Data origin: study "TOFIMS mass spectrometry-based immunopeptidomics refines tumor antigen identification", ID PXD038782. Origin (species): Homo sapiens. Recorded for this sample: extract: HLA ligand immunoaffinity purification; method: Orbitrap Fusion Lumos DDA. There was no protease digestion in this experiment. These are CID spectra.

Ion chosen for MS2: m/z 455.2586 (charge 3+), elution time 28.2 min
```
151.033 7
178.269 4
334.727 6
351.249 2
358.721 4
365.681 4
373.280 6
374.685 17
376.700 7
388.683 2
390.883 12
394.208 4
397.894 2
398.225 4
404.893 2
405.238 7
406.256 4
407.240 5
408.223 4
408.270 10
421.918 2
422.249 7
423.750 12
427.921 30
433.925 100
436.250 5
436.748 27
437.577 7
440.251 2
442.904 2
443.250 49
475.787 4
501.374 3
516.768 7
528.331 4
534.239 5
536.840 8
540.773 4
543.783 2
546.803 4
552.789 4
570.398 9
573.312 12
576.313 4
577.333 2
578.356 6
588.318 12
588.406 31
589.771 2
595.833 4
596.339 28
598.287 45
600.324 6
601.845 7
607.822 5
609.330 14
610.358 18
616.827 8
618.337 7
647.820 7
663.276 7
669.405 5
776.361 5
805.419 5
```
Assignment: GSM(+15.99)KENISKLLK
Confidence in the match: almost certain
Formula: C58H106N16O19S
Precursor mass error: -0.1 ppm
Cleavages seen: 10 of 11
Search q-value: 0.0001
Source protein: Enhancer of mRNA-decapping protein 4 (EDC4, Q6P2E9)
Location: 1079-1090
Species: Homo sapiens
Neutral mass: 1362.754 Da
Stretches of unproven order: K4-E5
Fragment ions: 351.249 is y6^2, 373.280 is y3, 388.683 is b7^2, 407.240 is y10^3, 408.270 is y7^2, 433.925 is precursor-64^3, 436.250 is y11^3, 501.374 is y4, 528.331 is y9-17^2, 536.840 is y9^2, 543.783 is b10-18^2, 552.789 is b10^2, 570.398 is y5-18, 578.356 is y10-64^2, 588.406 is y5, 600.324 is b11-18^2, 601.845 is y10-17^2, 609.330 is b11^2, 610.358 is y10^2, 663.276 is b6, 776.361 is b7